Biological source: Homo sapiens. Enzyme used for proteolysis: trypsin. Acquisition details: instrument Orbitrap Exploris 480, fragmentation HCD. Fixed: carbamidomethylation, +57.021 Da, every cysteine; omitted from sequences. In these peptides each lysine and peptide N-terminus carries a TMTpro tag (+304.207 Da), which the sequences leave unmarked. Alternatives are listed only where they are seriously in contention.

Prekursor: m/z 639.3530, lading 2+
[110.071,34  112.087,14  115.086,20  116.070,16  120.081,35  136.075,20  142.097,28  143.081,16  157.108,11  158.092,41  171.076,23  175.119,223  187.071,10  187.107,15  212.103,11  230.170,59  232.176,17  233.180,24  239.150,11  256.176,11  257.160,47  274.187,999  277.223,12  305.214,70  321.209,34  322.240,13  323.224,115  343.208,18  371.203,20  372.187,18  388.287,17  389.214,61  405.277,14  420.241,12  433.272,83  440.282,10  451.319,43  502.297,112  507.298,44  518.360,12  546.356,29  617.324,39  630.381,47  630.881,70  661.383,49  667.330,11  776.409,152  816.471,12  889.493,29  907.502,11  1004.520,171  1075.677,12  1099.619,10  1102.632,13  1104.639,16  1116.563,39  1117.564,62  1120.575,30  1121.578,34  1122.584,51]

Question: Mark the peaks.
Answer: 112.087 imm. R-NH3 | 157.108 y1-H2O | 158.092 y1-NH3 | 175.119 y1 | 256.176 y2-H2O | 257.160 y2-NH3 | 274.187 y2 | 305.214 whole tag | 371.203 y3-H2O | 372.187 y3-NH3 | 389.214 y3 | 405.277 a1 | 433.272 b1 | 502.297 y4 | 518.360 a2 | 546.356 b2 | 617.324 y5 | 661.383 b3 | 776.409 b4 | 889.493 b5 | 1004.520 b6

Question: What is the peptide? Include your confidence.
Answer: QIDDIDVR (confidence 0.99)

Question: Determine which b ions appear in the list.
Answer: b1, b2, b3, b4, b5 and b6.

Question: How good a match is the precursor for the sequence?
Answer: A theoretical m/z of 639.3547 puts the error at -2.6 ppm.